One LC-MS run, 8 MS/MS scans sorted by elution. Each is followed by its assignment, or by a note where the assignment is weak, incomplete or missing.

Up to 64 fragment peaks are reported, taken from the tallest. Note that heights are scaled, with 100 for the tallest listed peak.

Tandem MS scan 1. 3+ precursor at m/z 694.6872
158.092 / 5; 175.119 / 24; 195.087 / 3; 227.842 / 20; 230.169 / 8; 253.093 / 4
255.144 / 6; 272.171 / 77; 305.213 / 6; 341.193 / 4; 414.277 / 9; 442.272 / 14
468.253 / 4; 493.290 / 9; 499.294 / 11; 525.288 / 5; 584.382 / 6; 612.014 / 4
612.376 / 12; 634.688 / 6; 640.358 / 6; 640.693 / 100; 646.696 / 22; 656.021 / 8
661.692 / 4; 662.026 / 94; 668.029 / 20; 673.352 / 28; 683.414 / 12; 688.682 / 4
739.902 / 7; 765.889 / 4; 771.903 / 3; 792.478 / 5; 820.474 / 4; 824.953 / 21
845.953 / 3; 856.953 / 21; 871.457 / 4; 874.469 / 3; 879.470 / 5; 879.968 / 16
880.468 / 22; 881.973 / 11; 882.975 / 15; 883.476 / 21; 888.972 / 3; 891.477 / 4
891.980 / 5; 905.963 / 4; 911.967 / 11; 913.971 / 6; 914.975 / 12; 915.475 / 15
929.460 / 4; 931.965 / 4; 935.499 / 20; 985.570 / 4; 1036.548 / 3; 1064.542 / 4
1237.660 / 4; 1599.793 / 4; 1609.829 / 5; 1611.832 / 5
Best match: [TMTpro]-HGLAHDEM[Oxidation]K[TMTpro]S[Phospho]PR [99%]
Modified residues: a TMTpro tag on the N-terminus, oxidation on M8, a TMTpro tag on K9 and phosphorylation on S10
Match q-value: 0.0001
Order not fixed by the main ion series: M8-S10
Interpreted peaks:
- y1-NH3, 158.092
- y1, 175.119
- int(HD), 253.093
- y2-NH3, 255.144
- y2, 272.171
- intact tag, 305.213
- y3-H3PO4, 341.193
- a1, 414.277
- b1, 442.272
- b6++, 468.253
- b2, 499.294
- y6-H3PO4++, 525.288
- a3, 584.382
- b3, 612.376
- precursor-H3PO4+++, 662.026
- precursor-CH4SO+++, 673.352
- b4, 683.414
- precursor-H2O+++, 688.682
- y11-H3PO4++, 771.903
- a5, 792.478
- b5, 820.474
- b10-H3PO4++, 856.953
- b6, 935.499
- a7, 1036.548
- b7, 1064.542

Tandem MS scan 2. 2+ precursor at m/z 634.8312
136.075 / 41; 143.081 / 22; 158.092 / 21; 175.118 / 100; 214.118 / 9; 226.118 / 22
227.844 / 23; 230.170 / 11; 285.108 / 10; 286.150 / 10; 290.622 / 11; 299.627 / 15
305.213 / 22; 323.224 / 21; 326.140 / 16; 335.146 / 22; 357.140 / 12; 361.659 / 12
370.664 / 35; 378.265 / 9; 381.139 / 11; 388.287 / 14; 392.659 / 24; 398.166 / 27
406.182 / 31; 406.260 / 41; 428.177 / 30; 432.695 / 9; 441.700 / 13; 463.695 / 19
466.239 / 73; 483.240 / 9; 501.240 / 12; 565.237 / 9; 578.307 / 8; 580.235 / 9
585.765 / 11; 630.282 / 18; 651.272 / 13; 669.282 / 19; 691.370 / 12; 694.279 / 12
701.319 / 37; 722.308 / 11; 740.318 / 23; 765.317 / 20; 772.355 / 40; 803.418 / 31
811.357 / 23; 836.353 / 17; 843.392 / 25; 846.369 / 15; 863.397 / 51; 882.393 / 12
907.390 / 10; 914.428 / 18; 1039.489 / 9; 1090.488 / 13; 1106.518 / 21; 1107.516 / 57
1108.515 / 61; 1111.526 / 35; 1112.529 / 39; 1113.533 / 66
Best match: [TMTpro]-TPQGDYQR [80%]
Interpreted peaks:
- imm. Y, 136.075
- y1-NH3, 158.092
- y1, 175.118
- y2-NH3, 286.150
- intact tag, 305.213
- a1, 378.265
- int(PQGD), 398.166
- b1, 406.260
- y3, 466.239
- b5, 803.418
- y7-NH3, 846.369
- y7, 863.397

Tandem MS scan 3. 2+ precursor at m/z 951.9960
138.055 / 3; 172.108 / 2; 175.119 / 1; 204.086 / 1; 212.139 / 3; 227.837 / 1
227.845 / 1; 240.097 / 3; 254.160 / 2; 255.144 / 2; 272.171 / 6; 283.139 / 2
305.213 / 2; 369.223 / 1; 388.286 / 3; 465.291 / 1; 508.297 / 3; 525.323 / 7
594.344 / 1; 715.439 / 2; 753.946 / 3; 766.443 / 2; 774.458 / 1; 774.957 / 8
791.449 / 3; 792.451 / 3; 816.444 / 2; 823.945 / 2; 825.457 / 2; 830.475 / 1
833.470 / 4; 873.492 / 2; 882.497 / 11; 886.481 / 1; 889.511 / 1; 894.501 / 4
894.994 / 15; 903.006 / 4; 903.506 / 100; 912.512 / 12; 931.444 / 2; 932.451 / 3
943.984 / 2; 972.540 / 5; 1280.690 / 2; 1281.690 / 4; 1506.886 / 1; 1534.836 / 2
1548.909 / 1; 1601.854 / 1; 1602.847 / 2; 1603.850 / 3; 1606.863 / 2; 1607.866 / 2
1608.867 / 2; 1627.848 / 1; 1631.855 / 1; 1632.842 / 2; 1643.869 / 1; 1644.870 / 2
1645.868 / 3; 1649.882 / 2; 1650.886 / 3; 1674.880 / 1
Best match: [Acetyl]-SQPGQK[TMTpro]PAAS[Phospho]PRPR [90%]
Modified residues: acetylation on the N-terminus, a TMTpro tag on K6 and phosphorylation on S10
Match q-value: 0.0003
Order not fixed by the main ion series: S1-Q2, P3-K6, P7-S10, P11-R12
Interpreted peaks:
- y1, 175.119
- b2-H2O, 240.097
- y2-H2O, 254.160
- y2-NH3, 255.144
- y2, 272.171
- intact tag, 305.213
- y4-NH3, 508.297
- y4, 525.323
- y5-H3PO4, 594.344
- y12-H3PO4++, 774.458
- y8-H3PO4, 833.470
- precursor-H3PO4++, 903.006
- y8, 931.444
- b6, 972.540
- b10-H3PO4, 1280.690
- y12, 1645.868

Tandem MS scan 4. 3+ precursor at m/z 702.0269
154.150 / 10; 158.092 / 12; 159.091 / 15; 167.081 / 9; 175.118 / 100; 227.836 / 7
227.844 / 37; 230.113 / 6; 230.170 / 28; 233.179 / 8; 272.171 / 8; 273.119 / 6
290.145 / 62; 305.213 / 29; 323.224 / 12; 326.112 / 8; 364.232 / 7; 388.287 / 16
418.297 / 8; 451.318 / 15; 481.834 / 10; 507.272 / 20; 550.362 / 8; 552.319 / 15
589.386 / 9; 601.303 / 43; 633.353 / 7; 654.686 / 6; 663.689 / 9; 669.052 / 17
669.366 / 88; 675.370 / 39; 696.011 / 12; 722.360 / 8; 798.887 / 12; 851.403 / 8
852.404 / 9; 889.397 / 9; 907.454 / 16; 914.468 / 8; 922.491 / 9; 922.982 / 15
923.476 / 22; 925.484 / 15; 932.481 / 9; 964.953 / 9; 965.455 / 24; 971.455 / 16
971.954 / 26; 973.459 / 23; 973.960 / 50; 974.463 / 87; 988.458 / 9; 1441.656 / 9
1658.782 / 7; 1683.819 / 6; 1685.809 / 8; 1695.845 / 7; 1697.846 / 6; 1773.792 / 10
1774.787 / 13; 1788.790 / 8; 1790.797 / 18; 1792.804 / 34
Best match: [TMTpro]-INENEK[TMTpro]S[Phospho]PSQNR [90%]
Modified residues: a TMTpro tag on the N-terminus, a TMTpro tag on K6 and phosphorylation on S7
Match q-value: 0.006
Order not fixed by the main ion series: N2-E3, N4-S7, P8-N11
Interpreted peaks:
- y1-NH3, 158.092
- y1, 175.118
- intact tag, 305.213
- b1, 418.297
- y5, 601.303
- precursor-H3PO4+++, 669.366
- precursor-H2O+++, 696.011
- y9++, 722.360

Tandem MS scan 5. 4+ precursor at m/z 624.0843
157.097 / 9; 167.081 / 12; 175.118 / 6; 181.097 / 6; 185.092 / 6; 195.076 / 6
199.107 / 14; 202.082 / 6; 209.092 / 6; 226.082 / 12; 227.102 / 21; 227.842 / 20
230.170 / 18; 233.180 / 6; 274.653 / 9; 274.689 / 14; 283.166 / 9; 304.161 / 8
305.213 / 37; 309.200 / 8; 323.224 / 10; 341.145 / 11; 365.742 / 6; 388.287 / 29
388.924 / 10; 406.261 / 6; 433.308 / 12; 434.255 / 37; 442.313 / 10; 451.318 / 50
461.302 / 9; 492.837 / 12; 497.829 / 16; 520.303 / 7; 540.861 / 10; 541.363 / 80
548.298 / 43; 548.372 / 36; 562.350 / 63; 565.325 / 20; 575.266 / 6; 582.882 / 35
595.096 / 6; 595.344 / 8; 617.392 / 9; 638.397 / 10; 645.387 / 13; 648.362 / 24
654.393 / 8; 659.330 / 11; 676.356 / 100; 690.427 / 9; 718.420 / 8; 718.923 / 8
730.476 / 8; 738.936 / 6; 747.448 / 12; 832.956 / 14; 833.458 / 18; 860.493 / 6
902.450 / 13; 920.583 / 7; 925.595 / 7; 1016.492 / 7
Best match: [TMTpro]-ENQPENSQT[Phospho]PTK[TMTpro]K[TMTpro] [95%]
Modified residues: a TMTpro tag on the N-terminus, phosphorylation on T9, a TMTpro tag on K12 and a TMTpro tag on K13
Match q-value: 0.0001
Order not fixed by the main ion series: P4-E5, S7-T9
Interpreted peaks:
- int(PT-H2O), 181.097
- int(PT), 199.107
- int(NS), 202.082
- int(PE-H2O), 209.092
- int(PE), 227.102
- intact tag, 305.213
- int(PEN), 341.145
- a1, 406.261
- y1-H2O, 433.308
- b1, 434.255
- y2++, 442.313
- y1, 451.318
- y3++, 492.837
- a2, 520.303
- y4++, 541.363
- b2, 548.298
- y5-H3PO4++, 582.882
- a3, 648.362
- b3-NH3, 659.330
- b3, 676.356
- y7-H3PO4++, 690.427
- y8-H3PO4++, 747.448
- y10-H3PO4++, 860.493
- b5, 902.450
- b6, 1016.492

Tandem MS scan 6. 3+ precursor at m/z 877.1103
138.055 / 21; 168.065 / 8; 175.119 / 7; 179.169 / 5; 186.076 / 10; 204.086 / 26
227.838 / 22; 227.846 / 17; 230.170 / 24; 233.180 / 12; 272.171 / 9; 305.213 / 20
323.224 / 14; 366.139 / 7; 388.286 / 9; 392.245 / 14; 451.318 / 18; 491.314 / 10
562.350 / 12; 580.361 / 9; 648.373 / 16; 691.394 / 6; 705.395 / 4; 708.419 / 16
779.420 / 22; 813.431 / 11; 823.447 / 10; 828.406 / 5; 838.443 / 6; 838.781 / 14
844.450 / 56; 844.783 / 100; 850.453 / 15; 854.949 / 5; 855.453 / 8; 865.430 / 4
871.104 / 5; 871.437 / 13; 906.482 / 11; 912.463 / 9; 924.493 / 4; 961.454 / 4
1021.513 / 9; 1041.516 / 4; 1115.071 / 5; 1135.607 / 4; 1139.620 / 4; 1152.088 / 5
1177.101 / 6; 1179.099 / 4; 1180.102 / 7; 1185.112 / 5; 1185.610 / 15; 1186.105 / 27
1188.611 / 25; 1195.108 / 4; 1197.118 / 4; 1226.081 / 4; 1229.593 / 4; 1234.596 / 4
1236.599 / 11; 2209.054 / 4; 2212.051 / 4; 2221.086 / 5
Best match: [TMTpro]-SVAGK[TMTpro]EDNTDT[Phospho]DQEK[TMTpro] [95%]
Modified residues: a TMTpro tag on the N-terminus, a TMTpro tag on K5, phosphorylation on T11 and a TMTpro tag on K15
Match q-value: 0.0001
Order not fixed by the main ion series: G4-D7, T9-D10
Interpreted peaks:
- intact tag, 305.213
- b1, 392.245
- y1, 451.318
- b2, 491.314
- b3, 562.350
- y2, 580.361
- b7++, 648.373
- y3-NH3, 691.394
- b8++, 705.395
- y3, 708.419
- b10++, 813.431
- y4, 823.447
- precursor-H3PO4+++, 844.450
- precursor-H3PO4+++ isotope, 844.783
- b11-H3PO4++, 854.949
- b11-H3PO4++ isotope, 855.453
- precursor-H2O+++, 871.104
- precursor-NH3+++, 871.437
- y5-H3PO4, 906.482
- b12-H3PO4++, 912.463
- b12++, 961.454
- y6-H3PO4, 1021.513
- y8-H3PO4, 1236.599

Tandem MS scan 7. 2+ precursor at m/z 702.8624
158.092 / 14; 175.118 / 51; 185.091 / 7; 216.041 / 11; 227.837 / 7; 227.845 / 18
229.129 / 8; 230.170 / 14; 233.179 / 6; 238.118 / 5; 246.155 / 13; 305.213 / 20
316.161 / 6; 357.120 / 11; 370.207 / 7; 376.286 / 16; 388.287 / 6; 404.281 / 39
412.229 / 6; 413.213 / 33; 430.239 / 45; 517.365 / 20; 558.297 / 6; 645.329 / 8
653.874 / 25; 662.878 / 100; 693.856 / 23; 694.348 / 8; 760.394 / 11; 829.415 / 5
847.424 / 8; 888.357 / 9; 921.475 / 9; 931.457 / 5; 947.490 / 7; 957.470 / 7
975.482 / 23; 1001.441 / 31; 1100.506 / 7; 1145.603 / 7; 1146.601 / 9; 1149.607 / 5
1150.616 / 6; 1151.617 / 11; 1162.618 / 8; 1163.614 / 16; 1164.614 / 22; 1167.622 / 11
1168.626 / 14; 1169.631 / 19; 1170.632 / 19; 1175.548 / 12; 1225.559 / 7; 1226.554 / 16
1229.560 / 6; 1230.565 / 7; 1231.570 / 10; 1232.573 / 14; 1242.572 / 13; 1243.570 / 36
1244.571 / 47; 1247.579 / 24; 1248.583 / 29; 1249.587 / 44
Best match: [TMTpro]-VIY[Phospho]SQPSAR [99%]
Modified residues: a TMTpro tag on the N-terminus and phosphorylation on Y3
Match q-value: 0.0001
Order not fixed by the main ion series: P6-S7
Interpreted peaks:
- y1-NH3, 158.092
- y1, 175.118
- imm. Y(ph), 216.041
- y2-NH3, 229.129
- y2, 246.155
- intact tag, 305.213
- y3-NH3, 316.161
- a1, 376.286
- b1, 404.281
- y4-H2O, 412.229
- y4-NH3, 413.213
- y4, 430.239
- b2, 517.365
- y5, 558.297
- y6, 645.329
- precursor-H3PO4++, 653.874
- precursor-H2O++, 693.856
- precursor-NH3++, 694.348
- b3, 760.394
- b4-H2O, 829.415
- b4, 847.424
- y7, 888.357
- a5, 947.490
- b5-H2O, 957.470
- b5, 975.482
- y8, 1001.441

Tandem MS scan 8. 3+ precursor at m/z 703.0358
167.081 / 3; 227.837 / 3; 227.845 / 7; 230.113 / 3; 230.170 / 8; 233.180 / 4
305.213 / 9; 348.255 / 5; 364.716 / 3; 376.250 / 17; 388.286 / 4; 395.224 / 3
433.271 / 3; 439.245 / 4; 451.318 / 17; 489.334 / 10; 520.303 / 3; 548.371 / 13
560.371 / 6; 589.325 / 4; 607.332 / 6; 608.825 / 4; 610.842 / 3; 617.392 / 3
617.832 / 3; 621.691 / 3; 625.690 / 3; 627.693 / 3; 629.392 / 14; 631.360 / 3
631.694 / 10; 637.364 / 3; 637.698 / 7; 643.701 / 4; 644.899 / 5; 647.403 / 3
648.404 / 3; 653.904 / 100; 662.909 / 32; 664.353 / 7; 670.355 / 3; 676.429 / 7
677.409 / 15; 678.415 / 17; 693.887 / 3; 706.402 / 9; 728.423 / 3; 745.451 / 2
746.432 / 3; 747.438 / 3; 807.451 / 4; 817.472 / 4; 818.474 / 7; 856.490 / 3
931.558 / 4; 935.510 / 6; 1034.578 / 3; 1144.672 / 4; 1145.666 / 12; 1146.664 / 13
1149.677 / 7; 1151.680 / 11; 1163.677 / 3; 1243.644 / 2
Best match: [TMTpro]-QSSVTQVTEQS[Phospho]PK[TMTpro] [75%] / [TMTpro]-QSSVTQVT[Phospho]EQSPK[TMTpro] [15%]
Localization is not certain.
Interpreted peaks (top candidate):
- intact tag, 305.213
- b1, 433.271
- y1, 451.318
- b2, 520.303
- y2, 548.371
- b3-H2O, 589.325
- b3, 607.332
- y3-H3PO4, 617.392
- b4, 706.402
- y4-H3PO4, 745.451
- b5, 807.451
- b6, 935.510
- b7, 1034.578

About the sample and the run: Species of origin: Homo sapiens. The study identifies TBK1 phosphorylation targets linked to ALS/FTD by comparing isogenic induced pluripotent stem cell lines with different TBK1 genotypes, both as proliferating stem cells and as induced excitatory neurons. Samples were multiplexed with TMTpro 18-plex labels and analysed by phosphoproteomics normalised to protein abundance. Sample conditions: method: TMTpro 18-plex, Orbitrap HCD MS2. Cleavage enzyme: trypsin. Fragmented by HCD.